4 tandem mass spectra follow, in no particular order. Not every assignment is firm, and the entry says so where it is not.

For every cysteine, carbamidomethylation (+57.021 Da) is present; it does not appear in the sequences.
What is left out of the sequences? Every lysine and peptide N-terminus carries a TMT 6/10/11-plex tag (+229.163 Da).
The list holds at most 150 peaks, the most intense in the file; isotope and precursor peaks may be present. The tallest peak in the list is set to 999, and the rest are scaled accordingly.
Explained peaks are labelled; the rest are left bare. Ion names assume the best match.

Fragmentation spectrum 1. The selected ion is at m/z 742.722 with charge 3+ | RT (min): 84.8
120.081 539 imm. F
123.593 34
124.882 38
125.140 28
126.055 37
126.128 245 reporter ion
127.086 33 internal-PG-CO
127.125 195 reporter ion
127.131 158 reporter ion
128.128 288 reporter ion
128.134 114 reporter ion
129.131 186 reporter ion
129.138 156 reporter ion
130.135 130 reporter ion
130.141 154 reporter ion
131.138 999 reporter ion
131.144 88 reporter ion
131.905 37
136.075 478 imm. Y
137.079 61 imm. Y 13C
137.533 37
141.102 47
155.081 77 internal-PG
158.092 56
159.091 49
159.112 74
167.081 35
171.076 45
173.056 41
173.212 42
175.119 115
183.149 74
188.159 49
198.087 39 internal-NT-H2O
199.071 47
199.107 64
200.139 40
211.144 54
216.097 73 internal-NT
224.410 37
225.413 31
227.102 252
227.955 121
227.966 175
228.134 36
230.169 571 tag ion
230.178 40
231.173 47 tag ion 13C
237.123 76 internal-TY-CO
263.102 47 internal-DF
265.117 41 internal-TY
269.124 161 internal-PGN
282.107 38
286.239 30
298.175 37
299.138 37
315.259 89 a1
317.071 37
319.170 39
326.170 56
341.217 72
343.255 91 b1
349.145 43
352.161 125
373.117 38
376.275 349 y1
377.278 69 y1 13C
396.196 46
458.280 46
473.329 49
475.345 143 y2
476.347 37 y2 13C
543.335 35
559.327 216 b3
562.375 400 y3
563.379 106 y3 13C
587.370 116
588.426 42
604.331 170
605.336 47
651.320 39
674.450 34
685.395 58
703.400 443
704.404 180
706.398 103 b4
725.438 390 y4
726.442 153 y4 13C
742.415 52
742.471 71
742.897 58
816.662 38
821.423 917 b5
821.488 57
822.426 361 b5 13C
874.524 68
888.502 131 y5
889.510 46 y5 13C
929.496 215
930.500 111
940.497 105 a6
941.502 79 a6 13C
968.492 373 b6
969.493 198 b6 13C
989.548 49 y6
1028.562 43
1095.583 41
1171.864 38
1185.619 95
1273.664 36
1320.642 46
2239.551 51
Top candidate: LTDFDFPGNTYYSVK selected as M+1
ID confidence: highly likely
Share of listed intensity explained: 67%
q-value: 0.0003

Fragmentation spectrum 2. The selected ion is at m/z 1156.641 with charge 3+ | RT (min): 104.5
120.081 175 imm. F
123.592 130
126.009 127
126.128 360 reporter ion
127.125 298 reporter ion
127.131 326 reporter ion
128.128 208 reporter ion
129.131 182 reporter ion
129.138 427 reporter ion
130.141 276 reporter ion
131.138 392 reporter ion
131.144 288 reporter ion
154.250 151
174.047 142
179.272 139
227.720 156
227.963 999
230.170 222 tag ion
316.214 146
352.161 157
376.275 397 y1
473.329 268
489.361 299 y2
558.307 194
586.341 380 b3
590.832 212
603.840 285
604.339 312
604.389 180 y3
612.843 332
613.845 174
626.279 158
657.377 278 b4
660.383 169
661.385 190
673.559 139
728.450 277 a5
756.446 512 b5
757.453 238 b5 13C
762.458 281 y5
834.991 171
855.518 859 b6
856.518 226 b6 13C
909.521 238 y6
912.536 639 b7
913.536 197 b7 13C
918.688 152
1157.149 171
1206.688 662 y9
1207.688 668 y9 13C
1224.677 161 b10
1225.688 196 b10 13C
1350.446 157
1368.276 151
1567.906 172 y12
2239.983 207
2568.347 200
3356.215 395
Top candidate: QLDAVVGPNTILSSSTSTFLPSLFSADLK selected as M+1
ID confidence: almost certain
Share of listed intensity explained: 62%
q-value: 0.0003

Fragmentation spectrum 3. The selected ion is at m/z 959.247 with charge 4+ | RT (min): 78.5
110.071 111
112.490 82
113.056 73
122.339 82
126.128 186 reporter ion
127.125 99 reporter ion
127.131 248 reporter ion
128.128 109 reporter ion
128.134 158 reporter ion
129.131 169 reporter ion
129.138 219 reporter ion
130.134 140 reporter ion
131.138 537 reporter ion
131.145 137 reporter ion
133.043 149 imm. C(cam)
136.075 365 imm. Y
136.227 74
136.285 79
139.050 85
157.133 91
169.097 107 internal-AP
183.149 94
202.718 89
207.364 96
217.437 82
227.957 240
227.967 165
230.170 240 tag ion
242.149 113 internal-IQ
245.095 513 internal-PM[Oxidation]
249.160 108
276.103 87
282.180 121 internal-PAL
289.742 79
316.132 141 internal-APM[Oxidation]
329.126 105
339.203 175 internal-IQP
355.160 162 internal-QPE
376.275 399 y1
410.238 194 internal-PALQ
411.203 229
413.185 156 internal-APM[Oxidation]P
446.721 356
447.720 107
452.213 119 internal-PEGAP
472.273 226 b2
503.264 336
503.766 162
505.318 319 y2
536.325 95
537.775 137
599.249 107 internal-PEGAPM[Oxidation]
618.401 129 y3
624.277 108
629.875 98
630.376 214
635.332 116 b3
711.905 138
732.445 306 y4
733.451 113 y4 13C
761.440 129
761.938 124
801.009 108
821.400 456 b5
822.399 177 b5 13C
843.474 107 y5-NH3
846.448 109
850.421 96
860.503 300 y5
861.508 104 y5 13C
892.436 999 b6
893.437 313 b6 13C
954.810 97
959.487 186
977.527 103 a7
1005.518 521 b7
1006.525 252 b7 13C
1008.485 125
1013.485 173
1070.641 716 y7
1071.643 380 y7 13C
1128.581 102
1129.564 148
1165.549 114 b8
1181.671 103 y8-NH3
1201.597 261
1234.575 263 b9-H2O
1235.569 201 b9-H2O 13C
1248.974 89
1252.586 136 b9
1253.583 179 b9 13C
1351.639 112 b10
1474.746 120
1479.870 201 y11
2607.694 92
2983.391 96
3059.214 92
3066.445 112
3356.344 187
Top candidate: NQYGEAICSVYIQPEGAPM[Oxidation]PALQPIQNLEK selected as M+1
ID confidence: more likely than not
Lower-ranked matches: NQYGEAICSVYIQPEGAP[Oxidation]MPALQPIQNLEK selected as M+1, less likely; NQYGEAICSVYIQP[Oxidation]EGAPMPALQPIQNLEK selected as M+1, less likely

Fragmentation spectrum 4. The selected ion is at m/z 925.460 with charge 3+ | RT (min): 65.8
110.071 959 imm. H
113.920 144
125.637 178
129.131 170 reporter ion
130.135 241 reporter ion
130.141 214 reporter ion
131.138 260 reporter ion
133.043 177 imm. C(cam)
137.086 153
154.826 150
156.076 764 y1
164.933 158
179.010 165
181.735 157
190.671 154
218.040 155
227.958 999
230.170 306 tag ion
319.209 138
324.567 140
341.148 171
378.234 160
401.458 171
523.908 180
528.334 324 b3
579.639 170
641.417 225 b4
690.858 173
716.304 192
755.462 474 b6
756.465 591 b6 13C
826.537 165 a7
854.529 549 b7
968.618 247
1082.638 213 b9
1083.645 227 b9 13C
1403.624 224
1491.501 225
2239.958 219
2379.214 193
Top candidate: IGQLGGVLDGCAPNEPIHNGSTAEH selected as M+2
ID confidence: more likely than not
Lower-ranked matches: IGQLGGVLDGCAPNEPIHN[Deamidated]GSTAEH selected as M+1, less likely

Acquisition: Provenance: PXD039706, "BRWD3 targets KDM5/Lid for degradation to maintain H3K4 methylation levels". The sample under study is from Drosophila melanogaster. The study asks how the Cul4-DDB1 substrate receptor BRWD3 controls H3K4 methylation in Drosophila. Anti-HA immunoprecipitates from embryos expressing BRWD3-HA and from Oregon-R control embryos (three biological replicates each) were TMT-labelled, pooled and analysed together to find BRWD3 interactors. Recorded for this sample: material: embryos; time: 18-24 h after egg laying; extract: anti-HA immunoprecipitation; mixed conditions: BRWD3-HA IP and Oregon-R control IP, 3 replicates each. enzyme=trypsin. Acquisition: HCD on Orbitrap Fusion.